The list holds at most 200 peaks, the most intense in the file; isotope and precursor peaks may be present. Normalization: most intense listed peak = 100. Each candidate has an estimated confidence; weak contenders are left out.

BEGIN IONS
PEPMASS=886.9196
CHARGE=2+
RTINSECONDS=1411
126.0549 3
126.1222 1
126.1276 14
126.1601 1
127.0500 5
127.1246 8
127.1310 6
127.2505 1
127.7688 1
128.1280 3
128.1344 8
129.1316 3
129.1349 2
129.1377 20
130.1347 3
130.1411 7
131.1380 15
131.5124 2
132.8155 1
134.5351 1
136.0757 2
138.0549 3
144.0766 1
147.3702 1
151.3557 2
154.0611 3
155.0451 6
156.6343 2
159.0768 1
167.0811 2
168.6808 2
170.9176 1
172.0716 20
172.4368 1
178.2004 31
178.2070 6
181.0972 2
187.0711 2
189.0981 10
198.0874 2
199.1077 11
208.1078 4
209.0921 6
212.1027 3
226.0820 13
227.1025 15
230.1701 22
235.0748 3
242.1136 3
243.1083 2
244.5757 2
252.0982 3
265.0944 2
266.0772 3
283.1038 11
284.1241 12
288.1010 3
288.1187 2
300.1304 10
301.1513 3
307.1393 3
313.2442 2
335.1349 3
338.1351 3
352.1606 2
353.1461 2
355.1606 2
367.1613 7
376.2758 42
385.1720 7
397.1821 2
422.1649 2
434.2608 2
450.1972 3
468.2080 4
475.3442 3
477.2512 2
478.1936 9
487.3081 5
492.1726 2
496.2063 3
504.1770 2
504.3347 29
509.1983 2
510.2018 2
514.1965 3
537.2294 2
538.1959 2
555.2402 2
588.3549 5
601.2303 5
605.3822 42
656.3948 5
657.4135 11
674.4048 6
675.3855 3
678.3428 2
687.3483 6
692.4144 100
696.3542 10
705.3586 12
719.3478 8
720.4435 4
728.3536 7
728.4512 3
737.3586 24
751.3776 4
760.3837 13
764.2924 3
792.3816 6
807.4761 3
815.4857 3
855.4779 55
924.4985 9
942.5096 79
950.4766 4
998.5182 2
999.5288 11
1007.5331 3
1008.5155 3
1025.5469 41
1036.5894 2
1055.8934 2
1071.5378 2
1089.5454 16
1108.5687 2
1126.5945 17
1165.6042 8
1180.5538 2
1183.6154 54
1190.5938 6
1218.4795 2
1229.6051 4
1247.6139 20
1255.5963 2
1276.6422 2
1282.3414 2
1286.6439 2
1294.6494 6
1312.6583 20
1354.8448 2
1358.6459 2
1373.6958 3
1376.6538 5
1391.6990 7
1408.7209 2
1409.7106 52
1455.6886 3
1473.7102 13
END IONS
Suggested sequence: GNQPEGTM[+15.9949]SYSTQK[+229.1629] [0.99]
Mods: oxidation on M8 and a TMT 6/10/11-plex tag on K14
Mass error: -0.2 ppm
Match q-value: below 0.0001
Source protein: E3 ubiquitin-protein ligase DTX3L (Dtx3l, Q3UIR3)
Taxon: Mus musculus
Neutral mass: 1771.825 Da
Residues the ladder does not order: G1-N2
Identified fragments:
reporter: 126.1222
reporter: 126.1276
reporter: 127.1246
reporter: 127.1310
reporter: 128.1280
reporter: 128.1344
reporter: 129.1316
reporter: 129.1349
reporter: 129.1377
reporter: 130.1347
reporter: 130.1411
reporter: 131.1380
Y immonium: 136.0757
a2: 144.0766
b2-H2O: 154.0611
b2-NH3: 155.0451
int GT: 159.0768
b2: 172.0716
int EG: 187.0711
int PE-CO: 199.1077
int PE-H2O: 209.0921
int PE: 227.1025
cleaved tag: 230.1701
int M[+15.9949]S: 235.0748
int NQ: 243.1083
b3-NH3: 283.1038
int PEG: 284.1241
int EGT: 288.1187
b3: 300.1304
int SYS: 338.1351
int QPE: 355.1606
y1: 376.2758
int PEGT: 385.1720
b4: 397.1821
y2-NH3: 487.3081
y2: 504.3347
b5-NH3: 509.1983
y3-NH3: 588.3549
y3: 605.3822
y4-H2O: 674.4048
y4-NH3: 675.3855
y4: 692.4144
y11-CH4SO²⁺: 705.3586
y11-H2O²⁺: 728.3536
y11²⁺: 737.3586
y12-H2O²⁺: 792.3816
y5: 855.4779
y6-H2O: 924.4985
y6: 942.5096
y7-CH4SO: 1025.5469
y7-H2O: 1071.5378
y7: 1089.5454
y8-CH4SO: 1126.5945
y9-CH4SO: 1183.6154
y8: 1190.5938
y9-H2O: 1229.6051
y9: 1247.6139
y10-CH4SO: 1312.6583
y10-H2O: 1358.6459
y10: 1376.6538
y11-CH4SO: 1409.7106
y11-H2O: 1455.6886
y11: 1473.7102

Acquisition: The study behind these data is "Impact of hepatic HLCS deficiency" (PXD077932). The sample material stems from Mus musculus. Recorded for this sample: run type: fraction series; material: liver; genotype: Hlcs floxed; time: 24 h fasted; tmt mix: eGFP-injected control and iCre-injected Hlcs liver knockout; fraction: 13. Peptides were generated by digestion with trypsin. Instrument = Orbitrap Fusion Lumos; fragmentation = HCD.